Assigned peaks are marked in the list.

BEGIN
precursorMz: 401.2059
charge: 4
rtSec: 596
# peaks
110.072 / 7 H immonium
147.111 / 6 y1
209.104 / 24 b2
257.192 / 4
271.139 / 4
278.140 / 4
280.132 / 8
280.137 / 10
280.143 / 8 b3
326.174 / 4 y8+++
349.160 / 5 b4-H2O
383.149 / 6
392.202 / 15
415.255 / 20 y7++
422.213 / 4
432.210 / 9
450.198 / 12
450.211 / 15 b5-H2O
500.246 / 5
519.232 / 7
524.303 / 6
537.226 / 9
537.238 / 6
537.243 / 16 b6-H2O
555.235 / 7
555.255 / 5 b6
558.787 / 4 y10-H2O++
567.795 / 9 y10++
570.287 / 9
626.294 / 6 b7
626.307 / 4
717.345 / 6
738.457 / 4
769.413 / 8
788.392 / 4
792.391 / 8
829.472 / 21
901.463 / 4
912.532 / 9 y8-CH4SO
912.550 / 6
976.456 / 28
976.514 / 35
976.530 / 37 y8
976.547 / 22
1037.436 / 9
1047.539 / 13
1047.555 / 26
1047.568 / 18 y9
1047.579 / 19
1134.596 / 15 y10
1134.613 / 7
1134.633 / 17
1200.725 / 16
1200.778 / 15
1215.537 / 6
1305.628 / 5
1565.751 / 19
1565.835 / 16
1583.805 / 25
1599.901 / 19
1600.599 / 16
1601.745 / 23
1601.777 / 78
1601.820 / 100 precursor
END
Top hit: AHASTSAM[Oxidation]ADRINIK
Est. probability: 99%
Not ruled out: none
PTMs: oxidation on M8
Elemental formula: C65H112N22O23S
Precursor mass error: -2.9 ppm
Explained intensity: 34%
Backbone bonds with an ion: 7 of 14
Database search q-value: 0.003
Protein's organism: Homo sapiens

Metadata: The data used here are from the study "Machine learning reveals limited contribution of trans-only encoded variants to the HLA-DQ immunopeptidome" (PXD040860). The sample material stems from Homo sapiens. Recorded for this sample: run type: fraction series; strain: IHW09052; material: HLA-homozygous B lymphoblastoid cells; medium: RPMI with 15% fetal bovine serum and sodium pyruvate; extract: HLA-DQ-bound peptides (SPVL3 antibody affinity eluate); fraction: RP-HPLC fraction 19. No protease was added before measurement. Run on TripleTOF 5600.